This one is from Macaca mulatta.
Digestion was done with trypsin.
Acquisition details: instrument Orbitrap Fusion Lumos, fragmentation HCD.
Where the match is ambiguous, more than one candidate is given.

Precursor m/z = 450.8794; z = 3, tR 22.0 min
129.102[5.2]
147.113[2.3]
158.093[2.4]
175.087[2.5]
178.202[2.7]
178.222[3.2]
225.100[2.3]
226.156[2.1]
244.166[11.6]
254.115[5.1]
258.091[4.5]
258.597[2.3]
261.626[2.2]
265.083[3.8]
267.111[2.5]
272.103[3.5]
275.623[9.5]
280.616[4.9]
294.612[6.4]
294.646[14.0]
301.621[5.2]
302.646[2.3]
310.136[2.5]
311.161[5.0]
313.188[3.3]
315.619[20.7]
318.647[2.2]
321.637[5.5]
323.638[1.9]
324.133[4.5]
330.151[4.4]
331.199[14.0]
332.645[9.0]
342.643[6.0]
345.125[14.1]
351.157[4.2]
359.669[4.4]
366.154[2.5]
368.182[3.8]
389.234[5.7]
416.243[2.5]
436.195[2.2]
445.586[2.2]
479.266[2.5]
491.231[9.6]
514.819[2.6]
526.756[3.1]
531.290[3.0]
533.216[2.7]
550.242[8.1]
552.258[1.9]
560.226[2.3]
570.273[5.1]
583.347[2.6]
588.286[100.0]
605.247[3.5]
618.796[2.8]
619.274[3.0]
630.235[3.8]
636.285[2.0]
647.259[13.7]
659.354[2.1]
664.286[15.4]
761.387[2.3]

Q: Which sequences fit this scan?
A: NPSHNNVPC(cam)SPK
ID confidence: high

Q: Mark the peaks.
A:
588.286 y5
664.286 b6
345.125 internal PC(cam)S
294.646 y5++
331.199 y3
647.259 b6-NH3
244.166 y2
491.231 y4
275.623 b5++
332.645 b6++
550.242 b5
129.102 y1-H2O
570.273 y10++
258.091 internal PC(cam)
324.133 b6-NH3++
313.188 y3-H2O
526.756 y9++
618.796 y11++
533.216 b5-NH3
366.154 internal HNN
267.111 b5-NH3++
147.113 y1
225.100 internal SH
436.195 b4
226.156 y2-H2O
636.285 a6
323.638 b6-H2O++

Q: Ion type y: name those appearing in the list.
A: y1, y2, y3, y4, y5, y9, y10 and y11.